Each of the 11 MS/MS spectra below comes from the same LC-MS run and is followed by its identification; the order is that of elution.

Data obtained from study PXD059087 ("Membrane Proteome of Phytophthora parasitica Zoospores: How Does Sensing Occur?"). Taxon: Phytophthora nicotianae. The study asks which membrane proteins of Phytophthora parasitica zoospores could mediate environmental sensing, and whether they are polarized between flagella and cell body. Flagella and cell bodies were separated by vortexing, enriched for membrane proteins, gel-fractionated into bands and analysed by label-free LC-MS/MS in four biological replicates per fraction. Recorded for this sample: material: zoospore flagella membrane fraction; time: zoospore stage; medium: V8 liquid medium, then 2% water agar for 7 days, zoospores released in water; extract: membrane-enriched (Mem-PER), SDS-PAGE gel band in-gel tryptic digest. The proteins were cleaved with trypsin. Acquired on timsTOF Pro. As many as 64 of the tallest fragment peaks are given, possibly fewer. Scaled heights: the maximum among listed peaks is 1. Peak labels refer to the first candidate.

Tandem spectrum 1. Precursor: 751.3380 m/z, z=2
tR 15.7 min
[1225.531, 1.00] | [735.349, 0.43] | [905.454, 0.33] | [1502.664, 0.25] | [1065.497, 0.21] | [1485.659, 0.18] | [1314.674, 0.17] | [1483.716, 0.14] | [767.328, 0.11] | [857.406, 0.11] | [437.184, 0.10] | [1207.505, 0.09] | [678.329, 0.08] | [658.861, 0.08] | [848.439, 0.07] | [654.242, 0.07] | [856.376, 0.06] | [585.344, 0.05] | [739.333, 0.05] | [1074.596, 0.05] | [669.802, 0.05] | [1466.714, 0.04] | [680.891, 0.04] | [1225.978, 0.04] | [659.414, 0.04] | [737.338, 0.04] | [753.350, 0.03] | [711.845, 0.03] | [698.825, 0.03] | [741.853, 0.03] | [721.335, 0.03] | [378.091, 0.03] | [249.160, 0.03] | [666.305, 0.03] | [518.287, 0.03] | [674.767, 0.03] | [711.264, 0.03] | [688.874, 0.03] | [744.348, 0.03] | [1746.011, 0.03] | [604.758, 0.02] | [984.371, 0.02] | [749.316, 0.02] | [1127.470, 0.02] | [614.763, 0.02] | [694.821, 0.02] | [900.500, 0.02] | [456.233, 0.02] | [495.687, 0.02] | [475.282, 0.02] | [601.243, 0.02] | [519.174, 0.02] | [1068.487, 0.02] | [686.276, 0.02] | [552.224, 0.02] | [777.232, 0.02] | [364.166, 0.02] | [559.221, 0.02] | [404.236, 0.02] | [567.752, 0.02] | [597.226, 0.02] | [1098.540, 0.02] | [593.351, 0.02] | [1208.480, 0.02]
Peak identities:
249.160 a2+
378.091 C(+57.02)C(+57.02)G internal
437.184 b3+
518.287 y5+
597.226 b4+
604.758 y11-NH3++
654.242 b5+
669.802 y12++
678.329 y6+
735.349 y7+
739.333 a6+
749.316 b6-H2O+
767.328 b6+
848.439 y8+
905.454 y9+
984.371 b8+
1065.497 y10+
1207.505 y11-H2O+
1208.480 y11-NH3+
1225.531 y11+
Matches: {"YIC(+57.02)C(+57.02)GIGC(+57.02)NSVAK": 0.99}
Explained intensity: 58%; Precursor neutral mass: 1500.661 Da

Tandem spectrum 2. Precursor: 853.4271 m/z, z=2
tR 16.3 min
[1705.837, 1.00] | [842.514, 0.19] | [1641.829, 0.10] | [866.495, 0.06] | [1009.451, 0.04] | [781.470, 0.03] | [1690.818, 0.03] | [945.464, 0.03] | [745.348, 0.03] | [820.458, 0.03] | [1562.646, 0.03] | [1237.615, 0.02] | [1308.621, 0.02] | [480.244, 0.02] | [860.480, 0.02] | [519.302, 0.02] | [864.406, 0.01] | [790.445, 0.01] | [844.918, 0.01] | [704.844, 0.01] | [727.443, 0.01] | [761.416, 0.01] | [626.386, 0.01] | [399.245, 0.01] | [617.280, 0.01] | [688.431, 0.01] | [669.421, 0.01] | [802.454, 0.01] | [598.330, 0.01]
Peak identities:
598.330 b6+
617.280 y5+
745.348 y6+
844.918 precursor-NH3++
1009.451 y8+
1705.837 precursor+
Matches: {"IADVAQVYTQHASM(+15.99)R": 0.90}
Explained intensity: 61%; Precursor neutral mass: 1704.840 Da

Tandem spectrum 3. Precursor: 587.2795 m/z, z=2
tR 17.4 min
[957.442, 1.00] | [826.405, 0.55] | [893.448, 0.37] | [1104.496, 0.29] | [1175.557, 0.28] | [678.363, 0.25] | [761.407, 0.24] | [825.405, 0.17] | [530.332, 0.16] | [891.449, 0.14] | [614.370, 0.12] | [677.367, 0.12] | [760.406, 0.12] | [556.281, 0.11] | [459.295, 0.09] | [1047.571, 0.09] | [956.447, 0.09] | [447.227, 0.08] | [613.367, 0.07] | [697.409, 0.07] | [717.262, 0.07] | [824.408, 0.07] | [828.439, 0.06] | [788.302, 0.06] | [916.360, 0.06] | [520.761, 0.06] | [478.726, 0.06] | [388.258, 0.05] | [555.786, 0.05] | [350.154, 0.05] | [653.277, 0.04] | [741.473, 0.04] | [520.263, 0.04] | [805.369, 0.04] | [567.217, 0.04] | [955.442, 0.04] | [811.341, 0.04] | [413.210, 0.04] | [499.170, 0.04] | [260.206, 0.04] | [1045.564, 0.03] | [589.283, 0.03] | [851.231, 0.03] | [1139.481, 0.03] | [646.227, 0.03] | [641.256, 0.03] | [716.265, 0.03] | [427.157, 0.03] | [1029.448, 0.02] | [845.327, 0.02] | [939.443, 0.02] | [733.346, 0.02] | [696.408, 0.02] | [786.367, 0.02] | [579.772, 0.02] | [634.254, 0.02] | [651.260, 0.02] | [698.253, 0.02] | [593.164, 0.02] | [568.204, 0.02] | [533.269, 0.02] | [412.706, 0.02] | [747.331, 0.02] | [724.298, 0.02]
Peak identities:
350.154 b3+
388.258 y3+
412.706 y7++
459.295 y4+
530.332 y5+
613.367 y6-CH4SO+
677.367 y6+
760.406 y7-CH4SO+
824.408 y7+
891.449 y8-CH4SO+
955.442 y8+
Matches: {"AFMM(+15.99)M(+15.99)AAQIK": 0.90}
Explained intensity: 16%; Precursor neutral mass: 1172.544 Da

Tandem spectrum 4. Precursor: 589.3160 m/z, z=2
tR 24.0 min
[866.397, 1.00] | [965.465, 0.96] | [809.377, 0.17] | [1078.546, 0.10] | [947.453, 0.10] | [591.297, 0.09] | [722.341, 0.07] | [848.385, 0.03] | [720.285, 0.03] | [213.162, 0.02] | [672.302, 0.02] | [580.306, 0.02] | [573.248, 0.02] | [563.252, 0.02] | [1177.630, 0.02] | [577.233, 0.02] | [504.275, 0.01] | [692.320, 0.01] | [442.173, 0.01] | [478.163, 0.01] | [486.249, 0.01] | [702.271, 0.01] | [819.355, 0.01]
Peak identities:
213.162 b2+
486.249 y4-H2O+
504.275 y4+
580.306 precursor-H2O++
591.297 y5+
722.341 y6+
809.377 y7+
848.385 y8-H2O+
866.397 y8+
947.453 y9-H2O+
965.465 y9+
1078.546 y10+
Matches: {"VLVGSMSDLEK": 0.99}
Explained intensity: 93%; Precursor neutral mass: 1176.617 Da

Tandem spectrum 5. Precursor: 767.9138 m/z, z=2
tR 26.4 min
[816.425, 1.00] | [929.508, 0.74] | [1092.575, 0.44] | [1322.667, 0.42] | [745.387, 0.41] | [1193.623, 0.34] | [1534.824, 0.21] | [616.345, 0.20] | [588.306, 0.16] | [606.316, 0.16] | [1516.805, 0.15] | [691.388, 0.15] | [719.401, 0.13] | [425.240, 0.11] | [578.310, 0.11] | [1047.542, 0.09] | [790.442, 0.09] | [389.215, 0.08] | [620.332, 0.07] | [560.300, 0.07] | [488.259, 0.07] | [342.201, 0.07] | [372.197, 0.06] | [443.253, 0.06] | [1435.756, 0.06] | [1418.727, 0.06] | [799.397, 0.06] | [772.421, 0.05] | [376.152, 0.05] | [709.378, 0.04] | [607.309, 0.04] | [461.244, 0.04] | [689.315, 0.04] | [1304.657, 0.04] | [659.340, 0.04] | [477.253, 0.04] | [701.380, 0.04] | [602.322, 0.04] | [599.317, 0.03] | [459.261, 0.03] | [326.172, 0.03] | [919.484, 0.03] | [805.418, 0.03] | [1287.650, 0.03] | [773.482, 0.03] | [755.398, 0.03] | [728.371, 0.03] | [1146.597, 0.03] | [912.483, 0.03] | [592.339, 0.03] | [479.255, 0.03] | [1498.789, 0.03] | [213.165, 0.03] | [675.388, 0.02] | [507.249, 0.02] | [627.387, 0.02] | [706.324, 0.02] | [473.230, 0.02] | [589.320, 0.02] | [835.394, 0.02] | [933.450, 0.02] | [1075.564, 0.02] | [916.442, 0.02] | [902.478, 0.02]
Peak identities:
342.201 b3+
389.215 y3+
425.240 b4-H2O+
443.253 b4+
507.249 LETY internal
588.306 b5-H2O+
599.317 y5-NH3+
606.316 b5+
616.345 y5+
709.378 y12-H2O++
719.401 b6+
745.387 y6+
772.421 b7-H2O+
790.442 b7+
799.397 y7-NH3+
816.425 y7+
912.483 y8-NH3+
919.484 b8+
929.508 y8+
1047.542 b9+
1092.575 y9+
1193.623 y10+
1304.657 y11-H2O+
1322.667 y11+
1418.727 y12-NH3+
1435.756 y12+
1534.824 precursor+
Matches: {"VLETYLAEQVQNK": 0.99}
Explained intensity: 77%; Precursor neutral mass: 1533.813 Da

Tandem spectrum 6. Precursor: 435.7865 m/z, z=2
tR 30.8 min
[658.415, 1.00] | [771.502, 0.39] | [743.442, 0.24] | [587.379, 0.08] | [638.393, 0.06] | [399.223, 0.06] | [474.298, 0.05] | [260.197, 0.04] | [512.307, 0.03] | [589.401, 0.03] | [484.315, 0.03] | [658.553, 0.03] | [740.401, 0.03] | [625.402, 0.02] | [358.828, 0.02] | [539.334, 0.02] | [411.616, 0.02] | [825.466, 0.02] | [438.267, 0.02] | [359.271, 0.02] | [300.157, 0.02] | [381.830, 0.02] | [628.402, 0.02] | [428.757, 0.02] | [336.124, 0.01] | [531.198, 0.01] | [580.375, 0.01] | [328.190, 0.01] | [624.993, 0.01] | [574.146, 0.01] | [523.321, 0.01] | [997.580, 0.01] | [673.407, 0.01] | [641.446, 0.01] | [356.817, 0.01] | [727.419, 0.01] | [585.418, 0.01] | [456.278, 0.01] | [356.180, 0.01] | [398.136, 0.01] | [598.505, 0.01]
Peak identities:
260.197 y2+
300.157 ALD internal
328.190 LDV internal
359.271 y3+
399.223 ALDV internal
456.278 y4-H2O+
474.298 y4+
484.315 a5+
512.307 b5+
587.379 y5+
658.415 y6+
771.502 y7+
Matches: {"VLALDVLK": 0.99}
Explained intensity: 70%; Precursor neutral mass: 869.558 Da

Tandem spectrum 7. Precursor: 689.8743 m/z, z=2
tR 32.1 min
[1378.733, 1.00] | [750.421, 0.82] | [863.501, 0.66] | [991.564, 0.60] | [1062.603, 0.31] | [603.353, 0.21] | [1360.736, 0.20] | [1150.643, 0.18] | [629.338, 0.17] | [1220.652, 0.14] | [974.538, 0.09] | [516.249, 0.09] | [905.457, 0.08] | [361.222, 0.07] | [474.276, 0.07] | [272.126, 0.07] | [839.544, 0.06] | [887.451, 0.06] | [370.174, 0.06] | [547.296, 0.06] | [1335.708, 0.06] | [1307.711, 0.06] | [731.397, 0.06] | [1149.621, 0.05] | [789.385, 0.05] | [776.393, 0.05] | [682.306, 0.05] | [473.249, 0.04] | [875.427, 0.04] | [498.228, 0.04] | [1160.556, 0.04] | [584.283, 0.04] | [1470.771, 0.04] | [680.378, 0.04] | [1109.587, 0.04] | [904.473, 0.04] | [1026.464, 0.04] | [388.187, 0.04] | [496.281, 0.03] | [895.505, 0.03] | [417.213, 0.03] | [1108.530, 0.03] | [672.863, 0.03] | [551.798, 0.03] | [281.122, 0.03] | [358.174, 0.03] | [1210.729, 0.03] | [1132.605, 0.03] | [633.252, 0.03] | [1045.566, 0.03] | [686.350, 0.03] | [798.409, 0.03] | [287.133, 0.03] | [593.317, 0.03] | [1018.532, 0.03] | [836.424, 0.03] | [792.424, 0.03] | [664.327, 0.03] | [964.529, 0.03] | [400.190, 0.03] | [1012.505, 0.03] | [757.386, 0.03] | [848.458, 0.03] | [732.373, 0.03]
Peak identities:
358.174 ASAQ internal
361.222 y3+
370.174 b5-H2O+
388.187 b5+
496.281 y8++
498.228 b6-H2O+
516.249 b6+
603.353 y5+
629.338 b7+
750.421 y6+
776.393 b8+
863.501 y7+
905.457 b9+
974.538 y8-NH3+
991.564 y8+
1018.532 b10+
1045.566 y9-NH3+
1062.603 y9+
1132.605 y10-NH3+
1149.621 y10+
1220.652 y11+
1307.711 y12+
Matches: {"ASASAQLFEIVSR": 0.99}
Explained intensity: 56%; Precursor neutral mass: 1377.734 Da

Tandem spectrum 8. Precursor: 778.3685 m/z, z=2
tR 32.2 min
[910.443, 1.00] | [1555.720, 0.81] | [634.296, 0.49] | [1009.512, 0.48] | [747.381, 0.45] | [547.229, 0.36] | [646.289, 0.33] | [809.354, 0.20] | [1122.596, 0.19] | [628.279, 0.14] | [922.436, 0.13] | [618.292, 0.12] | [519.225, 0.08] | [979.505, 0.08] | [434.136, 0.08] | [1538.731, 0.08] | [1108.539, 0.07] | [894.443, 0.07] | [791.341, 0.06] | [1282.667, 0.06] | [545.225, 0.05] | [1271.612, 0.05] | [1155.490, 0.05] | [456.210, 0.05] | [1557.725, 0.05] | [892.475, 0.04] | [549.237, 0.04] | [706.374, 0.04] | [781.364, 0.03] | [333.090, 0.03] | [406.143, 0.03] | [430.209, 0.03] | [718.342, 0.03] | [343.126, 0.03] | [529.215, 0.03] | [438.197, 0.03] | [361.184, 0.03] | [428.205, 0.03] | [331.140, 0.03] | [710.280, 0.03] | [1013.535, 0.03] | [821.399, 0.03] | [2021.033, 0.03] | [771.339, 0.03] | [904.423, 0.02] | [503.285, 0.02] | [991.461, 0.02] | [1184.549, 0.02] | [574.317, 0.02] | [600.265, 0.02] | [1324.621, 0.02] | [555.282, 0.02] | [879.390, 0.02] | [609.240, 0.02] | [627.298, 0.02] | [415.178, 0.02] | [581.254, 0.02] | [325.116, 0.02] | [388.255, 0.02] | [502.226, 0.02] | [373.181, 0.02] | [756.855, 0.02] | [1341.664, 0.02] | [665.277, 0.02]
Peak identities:
333.090 DGC(+57.02) internal
361.184 y3+
406.143 a4+
434.136 b4+
618.292 a6+
628.279 b6-H2O+
634.296 y5+
646.289 b6+
747.381 y6+
791.341 b7-H2O+
809.354 b7+
894.443 a8+
904.423 b8-H2O+
910.443 y7+
922.436 b8+
991.461 b9-H2O+
1009.512 y8+
1122.596 y9+
1555.720 precursor+
Matches: {"TDGC(+57.02)LVYISWEGR": 0.99}
Explained intensity: 72%; Precursor neutral mass: 1554.722 Da

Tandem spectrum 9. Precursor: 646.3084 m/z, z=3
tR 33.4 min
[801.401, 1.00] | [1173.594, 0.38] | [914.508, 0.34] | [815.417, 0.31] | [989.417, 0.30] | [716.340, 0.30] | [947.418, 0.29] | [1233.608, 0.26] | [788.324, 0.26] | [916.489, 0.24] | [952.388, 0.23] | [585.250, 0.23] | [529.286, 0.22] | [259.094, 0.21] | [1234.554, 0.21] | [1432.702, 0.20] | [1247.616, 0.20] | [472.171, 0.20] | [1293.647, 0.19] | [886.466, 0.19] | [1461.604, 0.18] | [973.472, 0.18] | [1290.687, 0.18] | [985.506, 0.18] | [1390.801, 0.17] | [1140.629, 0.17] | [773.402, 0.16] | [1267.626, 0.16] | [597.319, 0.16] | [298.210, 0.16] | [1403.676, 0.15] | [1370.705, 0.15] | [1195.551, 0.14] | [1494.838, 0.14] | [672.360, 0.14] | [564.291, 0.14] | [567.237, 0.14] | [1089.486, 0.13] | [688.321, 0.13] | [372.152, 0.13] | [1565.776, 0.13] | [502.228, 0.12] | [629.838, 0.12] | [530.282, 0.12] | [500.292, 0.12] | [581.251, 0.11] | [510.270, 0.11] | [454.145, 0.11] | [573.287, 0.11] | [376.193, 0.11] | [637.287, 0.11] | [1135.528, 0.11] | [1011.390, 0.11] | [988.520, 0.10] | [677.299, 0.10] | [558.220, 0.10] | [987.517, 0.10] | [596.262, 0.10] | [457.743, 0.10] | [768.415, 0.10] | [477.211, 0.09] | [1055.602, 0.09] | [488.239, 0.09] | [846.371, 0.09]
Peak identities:
259.094 y2-H2O+
298.210 b3+
372.152 AADN internal
597.319 b6-H2O+
672.360 b7+
773.402 a8+
801.401 b8+
952.388 y8+
985.506 b10+
1267.626 b13-H2O+
1432.702 b14+
Matches: {"VVVTESGELAADNFVEEE": 0.90}
Explained intensity: 24%; Precursor neutral mass: 1935.903 Da

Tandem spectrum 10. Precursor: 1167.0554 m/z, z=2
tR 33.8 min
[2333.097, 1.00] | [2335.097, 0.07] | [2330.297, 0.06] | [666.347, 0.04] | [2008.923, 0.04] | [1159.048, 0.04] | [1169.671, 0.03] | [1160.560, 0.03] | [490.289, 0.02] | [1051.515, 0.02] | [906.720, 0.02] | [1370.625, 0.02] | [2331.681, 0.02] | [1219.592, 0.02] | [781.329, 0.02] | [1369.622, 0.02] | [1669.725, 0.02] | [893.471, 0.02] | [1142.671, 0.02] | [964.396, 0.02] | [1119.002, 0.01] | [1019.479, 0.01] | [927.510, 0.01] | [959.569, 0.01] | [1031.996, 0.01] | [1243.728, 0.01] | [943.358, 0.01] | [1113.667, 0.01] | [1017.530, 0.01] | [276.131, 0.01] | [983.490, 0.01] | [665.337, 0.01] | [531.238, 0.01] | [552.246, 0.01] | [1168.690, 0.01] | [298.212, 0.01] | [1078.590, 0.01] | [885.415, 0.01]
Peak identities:
490.289 y4+
552.246 b5+
665.337 b6+
983.490 y18++
1051.515 y9+
1369.622 y12+
1370.625 y12+ M+1
2333.097 precursor+
Matches: {"GM(+15.99)YALIDLAASC(+57.02)TNC(+57.02)SVTIEK": 0.90}
Explained intensity: 64%; Precursor neutral mass: 2332.096 Da

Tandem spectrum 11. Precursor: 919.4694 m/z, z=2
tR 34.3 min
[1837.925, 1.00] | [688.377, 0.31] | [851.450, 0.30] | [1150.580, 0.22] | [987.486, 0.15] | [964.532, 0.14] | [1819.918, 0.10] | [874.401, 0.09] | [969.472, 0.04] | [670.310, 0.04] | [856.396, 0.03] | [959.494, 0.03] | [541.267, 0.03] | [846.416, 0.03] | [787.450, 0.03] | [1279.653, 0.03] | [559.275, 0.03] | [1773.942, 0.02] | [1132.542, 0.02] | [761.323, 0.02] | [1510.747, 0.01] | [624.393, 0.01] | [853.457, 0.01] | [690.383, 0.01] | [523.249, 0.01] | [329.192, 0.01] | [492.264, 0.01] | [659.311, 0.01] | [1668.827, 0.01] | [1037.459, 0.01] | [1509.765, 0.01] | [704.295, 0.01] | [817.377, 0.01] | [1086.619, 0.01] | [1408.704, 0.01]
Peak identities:
492.264 y4+
541.267 b6-H2O+
559.275 b6+
670.310 b7-H2O+
787.450 y7-CH4SO+
851.450 y7+
856.396 b8-H2O+
874.401 b8+
959.494 a9+
964.532 y8+
969.472 b9-H2O+
987.486 b9+
1086.619 y9-CH4SO+
1132.542 b10-H2O+
1279.653 y10+
1408.704 y11+
1509.765 y12+
1837.925 precursor+
Matches: {"GLGTTEEWIYPVVM(+15.99)AR": 0.90}
Explained intensity: 70%; Precursor neutral mass: 1836.924 Da